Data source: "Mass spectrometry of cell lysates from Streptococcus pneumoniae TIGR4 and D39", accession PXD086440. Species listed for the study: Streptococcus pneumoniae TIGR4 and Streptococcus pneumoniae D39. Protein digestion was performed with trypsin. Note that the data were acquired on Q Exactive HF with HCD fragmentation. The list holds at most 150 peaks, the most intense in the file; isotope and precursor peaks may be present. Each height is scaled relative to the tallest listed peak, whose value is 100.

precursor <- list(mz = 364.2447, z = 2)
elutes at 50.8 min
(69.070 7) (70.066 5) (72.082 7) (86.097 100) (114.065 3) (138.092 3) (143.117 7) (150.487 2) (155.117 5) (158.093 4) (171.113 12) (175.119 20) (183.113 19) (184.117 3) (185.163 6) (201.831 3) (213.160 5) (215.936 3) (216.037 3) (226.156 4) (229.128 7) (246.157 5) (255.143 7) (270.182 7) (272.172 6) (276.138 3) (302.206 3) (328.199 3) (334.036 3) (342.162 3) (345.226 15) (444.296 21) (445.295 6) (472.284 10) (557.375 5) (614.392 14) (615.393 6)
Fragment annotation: 72.082 = Imm-V, 86.097 = Imm-L/I, 143.117 = a2, 158.093 = y1-NH3, 171.113 = b2, 175.119 = y1, 213.160 = internal IV, 229.128 = y2-NH3, 246.157 = y2, 270.182 = internal GIV, 328.199 = y3-NH3, 345.226 = y3, 444.296 = y4, 557.375 = y5, 614.392 = y6, 615.393 = y6 isotope
Possible sequences:
* IGIVVAR (confidence 99%)
PTMs: none; Molecular formula: C33H62N10O8; Matched intensity: 69%; Bond coverage: 6 of 6; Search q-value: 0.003; Protein match: 6,7-dimethyl-8-ribityllumazine synthase (ribH, Q04MR3); Residues: 15-21; Measured neutral mass: 726.475 Da; Order taken from the database: none